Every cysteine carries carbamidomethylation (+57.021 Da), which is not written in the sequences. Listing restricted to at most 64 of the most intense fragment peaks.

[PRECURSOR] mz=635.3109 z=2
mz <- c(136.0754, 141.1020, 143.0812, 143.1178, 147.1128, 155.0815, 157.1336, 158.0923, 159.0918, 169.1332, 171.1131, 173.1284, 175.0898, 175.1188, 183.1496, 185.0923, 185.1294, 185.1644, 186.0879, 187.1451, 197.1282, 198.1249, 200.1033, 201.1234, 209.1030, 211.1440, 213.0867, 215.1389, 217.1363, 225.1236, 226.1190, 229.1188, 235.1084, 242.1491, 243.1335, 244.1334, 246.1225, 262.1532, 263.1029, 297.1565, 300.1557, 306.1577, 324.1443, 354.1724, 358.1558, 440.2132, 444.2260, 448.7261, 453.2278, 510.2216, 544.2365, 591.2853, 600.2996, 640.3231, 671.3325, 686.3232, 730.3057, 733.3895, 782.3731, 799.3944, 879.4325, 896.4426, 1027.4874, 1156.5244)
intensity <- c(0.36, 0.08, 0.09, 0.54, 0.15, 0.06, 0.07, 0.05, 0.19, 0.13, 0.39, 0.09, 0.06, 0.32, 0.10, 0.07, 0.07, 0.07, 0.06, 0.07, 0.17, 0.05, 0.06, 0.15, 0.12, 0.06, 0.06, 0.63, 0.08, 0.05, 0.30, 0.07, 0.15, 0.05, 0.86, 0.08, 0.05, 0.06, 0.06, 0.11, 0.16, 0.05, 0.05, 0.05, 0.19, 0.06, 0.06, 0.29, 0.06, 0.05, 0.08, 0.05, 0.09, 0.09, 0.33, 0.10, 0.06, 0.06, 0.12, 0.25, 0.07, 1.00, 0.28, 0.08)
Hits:
  IEMPQAFFMR: high, 99%
PTMs: none
Formula: C58H88N14O14S2
Mass error: +2.1 ppm
Share of listed intensity explained: 51%
Bond coverage: 9 of 9
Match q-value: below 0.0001
Protein match: Ribonucleoside-diphosphate reductase (nrdA, Q1LIR6)
Protein positions: 319-328
Measured neutral mass: 1268.607 Da
Order taken from the database: none
Peak labels: 896.4426: y7; 243.1335: b2; 215.1389: a2; 671.3325: y5; 175.1188: y1; 226.1190: internal-PQ; 448.7261: y7++; 1027.4874: y8; 799.3944: y6; 782.3731: y6-NH3; 297.1565: internal-PQA; 600.2996: y4; 1156.5244: y9; 440.2132: y7-NH3++; 444.2260: internal-PQAF; 200.1033: internal-QA; 453.2278: y3; 158.0923: y1-NH3; 225.1236: b2-H2O; 306.1577: y2; 198.1249: internal-PQ-CO

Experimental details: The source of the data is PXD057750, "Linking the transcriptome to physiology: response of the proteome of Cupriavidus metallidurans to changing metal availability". The origin of the sample is Cupriavidus metallidurans CH34. Cleavage enzyme: trypsin. Mass spectrometer Orbitrap Exploris 480, fragmentation HCD.